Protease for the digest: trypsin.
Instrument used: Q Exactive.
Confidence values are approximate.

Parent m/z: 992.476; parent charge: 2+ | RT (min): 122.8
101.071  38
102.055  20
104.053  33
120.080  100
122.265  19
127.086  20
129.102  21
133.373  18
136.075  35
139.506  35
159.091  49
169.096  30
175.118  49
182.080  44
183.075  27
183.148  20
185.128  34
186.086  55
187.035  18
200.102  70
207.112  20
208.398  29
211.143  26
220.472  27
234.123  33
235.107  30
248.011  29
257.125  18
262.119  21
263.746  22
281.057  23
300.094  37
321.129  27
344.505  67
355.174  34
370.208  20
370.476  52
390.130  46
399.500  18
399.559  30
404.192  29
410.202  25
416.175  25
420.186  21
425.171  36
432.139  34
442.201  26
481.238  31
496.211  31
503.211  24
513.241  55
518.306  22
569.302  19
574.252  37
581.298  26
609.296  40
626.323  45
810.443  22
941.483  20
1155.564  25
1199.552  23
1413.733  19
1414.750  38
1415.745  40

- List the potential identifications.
  AQQNAIALMEEIAANFSY
ID confidence: 99%
Lower-ranked matches: none found

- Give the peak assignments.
  y1 182.08; y3 416.18; b2 200.10; b4 442.20; b5 513.24; b6 626.32; b8 810.44; b9 941.48; b2-NH3 183.08; b4-NH3 425.17; b5-NH3 496.21; b6-NH3 609.30; int AAN 257.13; int NAIA 370.21; int MEE 390.13; int AANF 404.19; int ANFS 420.19; int LMEE 503.21; Q immonium 101.07; E immonium 102.06; M immonium 104.05; F immonium 120.08; Y immonium 136.08

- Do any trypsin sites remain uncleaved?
  Count: 0.

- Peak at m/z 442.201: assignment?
  The annotation at m/z 442.201 is b4, which stands for the first 4 residues (AQQN), charge 1+.

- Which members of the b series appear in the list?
  b2, b4, b5, b6, b8 and b9.